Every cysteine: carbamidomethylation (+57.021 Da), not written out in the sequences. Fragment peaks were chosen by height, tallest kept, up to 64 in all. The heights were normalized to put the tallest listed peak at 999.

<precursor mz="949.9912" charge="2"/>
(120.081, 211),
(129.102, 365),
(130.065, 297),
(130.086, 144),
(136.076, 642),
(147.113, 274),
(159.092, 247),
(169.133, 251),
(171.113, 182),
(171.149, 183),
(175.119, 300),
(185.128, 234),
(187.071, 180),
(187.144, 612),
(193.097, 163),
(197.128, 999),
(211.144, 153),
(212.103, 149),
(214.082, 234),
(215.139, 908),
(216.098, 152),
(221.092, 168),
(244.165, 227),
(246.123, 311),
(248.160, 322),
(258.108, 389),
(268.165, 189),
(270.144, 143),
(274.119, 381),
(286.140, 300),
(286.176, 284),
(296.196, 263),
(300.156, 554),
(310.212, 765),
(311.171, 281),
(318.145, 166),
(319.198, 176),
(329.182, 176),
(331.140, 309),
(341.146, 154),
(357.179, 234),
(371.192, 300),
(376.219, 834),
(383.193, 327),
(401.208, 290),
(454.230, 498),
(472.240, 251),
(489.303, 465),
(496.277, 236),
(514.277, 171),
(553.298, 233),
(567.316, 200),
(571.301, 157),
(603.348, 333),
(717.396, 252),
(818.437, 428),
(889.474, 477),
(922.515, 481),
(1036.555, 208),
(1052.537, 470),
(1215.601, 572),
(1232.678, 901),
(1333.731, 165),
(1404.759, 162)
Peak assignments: 129.102 -> y1-H2O | 130.086 -> y1-NH3 | 136.076 -> immonium Y | 147.113 -> y1 | 171.113 -> int AV | 185.128 -> int LA | 187.071 -> int AD | 187.144 -> a2 | 197.128 -> b2-H2O | 215.139 -> b2 | 216.098 -> int TN | 248.160 -> y2 | 258.108 -> int ADA | 268.165 -> int TLA-H2O | 286.140 -> int DAV | 286.176 -> int TLA | 300.156 -> int LAD | 310.212 -> b3-H2O | 319.198 -> y3 | 357.179 -> int ADAV | 371.192 -> int LADA | 376.219 -> y4 | 489.303 -> y5 | 496.277 -> b5-H2O | 567.316 -> b6-H2O | 603.348 -> y6 | 717.396 -> y7 | 818.437 -> y8 | 889.474 -> y9 | 1052.537 -> y10 | 1215.601 -> y11
Top hit: LTLADAVYYATNNLGATK
Reliability: good
Other possibilities: none
Modifications: none
Theoretical neutral mass: 1897.9785 Da
Backbone bonds with an ion: 12 of 17
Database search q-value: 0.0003

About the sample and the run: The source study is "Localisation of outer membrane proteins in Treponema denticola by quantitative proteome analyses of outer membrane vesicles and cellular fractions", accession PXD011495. The sample was taken from Treponema denticola ATCC 35405. Conditions of this sample: strain: ATCC 35405. Digested with trypsin. Acquisition was done on Q Exactive.